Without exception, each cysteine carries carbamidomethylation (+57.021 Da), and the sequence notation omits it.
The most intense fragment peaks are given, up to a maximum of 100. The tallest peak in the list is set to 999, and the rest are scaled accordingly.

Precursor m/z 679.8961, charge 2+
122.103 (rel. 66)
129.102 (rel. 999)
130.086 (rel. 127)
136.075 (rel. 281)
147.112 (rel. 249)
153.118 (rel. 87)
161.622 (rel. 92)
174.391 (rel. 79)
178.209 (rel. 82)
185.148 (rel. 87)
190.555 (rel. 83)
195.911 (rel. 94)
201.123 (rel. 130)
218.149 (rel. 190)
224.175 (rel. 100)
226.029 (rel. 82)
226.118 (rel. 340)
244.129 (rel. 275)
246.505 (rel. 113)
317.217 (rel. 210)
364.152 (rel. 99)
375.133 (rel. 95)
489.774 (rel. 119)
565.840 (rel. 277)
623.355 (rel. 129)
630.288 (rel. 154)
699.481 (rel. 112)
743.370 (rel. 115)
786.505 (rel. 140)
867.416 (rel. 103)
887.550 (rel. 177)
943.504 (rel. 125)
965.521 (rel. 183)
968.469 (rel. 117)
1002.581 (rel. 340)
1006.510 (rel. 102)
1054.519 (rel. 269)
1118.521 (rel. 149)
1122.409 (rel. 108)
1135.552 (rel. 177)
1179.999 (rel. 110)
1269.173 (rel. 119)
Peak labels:
ion	m/z
y1	147.112
y2	218.149
y3	317.217
y7	699.481
y8	786.505
y9	887.550
y10	1002.581
y11++	565.840
y12++	623.355
b9	943.504
y1-H2O	129.102
y1-NH3	130.086
a2	201.123
Putative peptide: IDKDTSGLLVVAK - 99%
Elemental formula: C60H107N15O20
Intensity explained: 45%
Bonds covered: 10 of 12
Protein: Pseudouridine synthase (Fjoh_2620, A5FGL6)
Precursor neutral mass: 1357.778 Da
Residues whose order the peaks leave open: G7-L9

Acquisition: Sample organism: Flavobacterium johnsoniae UW101. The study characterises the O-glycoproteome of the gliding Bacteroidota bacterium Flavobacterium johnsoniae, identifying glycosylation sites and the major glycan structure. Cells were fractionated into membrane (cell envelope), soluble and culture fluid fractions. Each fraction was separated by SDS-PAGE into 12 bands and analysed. Conditions of this sample: strain: UW101; extract: SDS-PAGE gel bands, trypsin digest. The protein sample was treated with trypsin for digestion. Measured on Orbitrap Fusion Lumos.